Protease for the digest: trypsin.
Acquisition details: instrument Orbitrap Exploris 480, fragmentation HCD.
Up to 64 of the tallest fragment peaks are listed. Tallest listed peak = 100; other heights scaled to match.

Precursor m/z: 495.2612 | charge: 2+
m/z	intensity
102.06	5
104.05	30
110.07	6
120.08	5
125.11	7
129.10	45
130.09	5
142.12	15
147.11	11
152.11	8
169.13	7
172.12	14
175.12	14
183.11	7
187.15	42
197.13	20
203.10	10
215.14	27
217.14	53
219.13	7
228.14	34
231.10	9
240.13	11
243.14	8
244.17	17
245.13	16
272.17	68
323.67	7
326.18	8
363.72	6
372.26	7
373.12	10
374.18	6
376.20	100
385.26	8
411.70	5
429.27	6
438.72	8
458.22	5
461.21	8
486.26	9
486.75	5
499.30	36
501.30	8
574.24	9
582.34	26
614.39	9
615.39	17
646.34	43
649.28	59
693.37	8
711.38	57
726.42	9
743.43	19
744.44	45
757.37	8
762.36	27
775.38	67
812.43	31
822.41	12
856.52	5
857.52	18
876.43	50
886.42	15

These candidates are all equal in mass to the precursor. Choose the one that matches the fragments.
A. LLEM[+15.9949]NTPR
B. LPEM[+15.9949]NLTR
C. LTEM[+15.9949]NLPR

Candidate C.

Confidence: 99%
Peak identities: imm. E 102.06, imm. M 104.05, y1 175.12, a2 187.15, b2-H2O 197.13, b2 215.14, y2 272.17, y5++ 323.67, b3-H2O 326.18, y3 385.26, y7++ 438.72, y4 499.30, y5-CH4SO 582.34, y5 646.34, y6-CH4SO 711.38, y6-H2O 757.37, y6 775.38, y7-CH4SO 812.43, y7 876.43